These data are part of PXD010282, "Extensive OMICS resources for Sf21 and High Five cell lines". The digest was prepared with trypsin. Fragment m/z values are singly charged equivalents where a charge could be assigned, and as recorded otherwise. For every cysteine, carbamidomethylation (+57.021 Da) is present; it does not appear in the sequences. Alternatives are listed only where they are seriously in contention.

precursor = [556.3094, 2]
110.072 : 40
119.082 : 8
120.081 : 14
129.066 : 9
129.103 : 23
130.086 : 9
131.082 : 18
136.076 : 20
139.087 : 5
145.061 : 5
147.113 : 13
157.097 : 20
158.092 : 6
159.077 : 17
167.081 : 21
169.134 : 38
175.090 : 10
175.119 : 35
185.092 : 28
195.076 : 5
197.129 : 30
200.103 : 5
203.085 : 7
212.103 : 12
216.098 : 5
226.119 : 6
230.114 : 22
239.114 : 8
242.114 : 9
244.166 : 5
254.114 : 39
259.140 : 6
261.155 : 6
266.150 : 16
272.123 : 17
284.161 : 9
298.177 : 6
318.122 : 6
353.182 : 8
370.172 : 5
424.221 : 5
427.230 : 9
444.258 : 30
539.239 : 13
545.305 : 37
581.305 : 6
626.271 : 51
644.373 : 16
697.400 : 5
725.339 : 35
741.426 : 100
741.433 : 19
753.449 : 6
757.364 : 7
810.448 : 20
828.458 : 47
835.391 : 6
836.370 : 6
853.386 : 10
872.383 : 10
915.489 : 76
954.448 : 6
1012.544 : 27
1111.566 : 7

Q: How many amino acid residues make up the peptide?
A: Peptide length = 11 residues.

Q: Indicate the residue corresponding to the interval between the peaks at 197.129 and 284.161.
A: The step is 87.032; serine (S) has residue mass 87.032 and matches it.

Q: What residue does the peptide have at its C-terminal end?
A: Arginine, symbol R.

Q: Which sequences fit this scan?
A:
#1 VPSSPVTPTAR (99%)

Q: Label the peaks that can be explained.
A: {"175.119": "y1", "444.258": "y4", "545.305": "y5", "644.373": "y6", "741.426": "y7", "828.458": "y8", "915.489": "y9", "1012.544": "y10", "197.129": "b2", "284.161": "b3", "158.092": "y1-NH3", "427.230": "y4-NH3", "810.448": "y8-H2O", "266.150": "b3-H2O", "353.182": "b4-H2O", "169.134": "a2", "157.097": "int PS-CO", "167.081": "int PS-H2O", "185.092": "int PS", "254.114": "int PSS-H2O", "272.123": "int PSS", "298.177": "int PVT"}

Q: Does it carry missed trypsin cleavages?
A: There are none.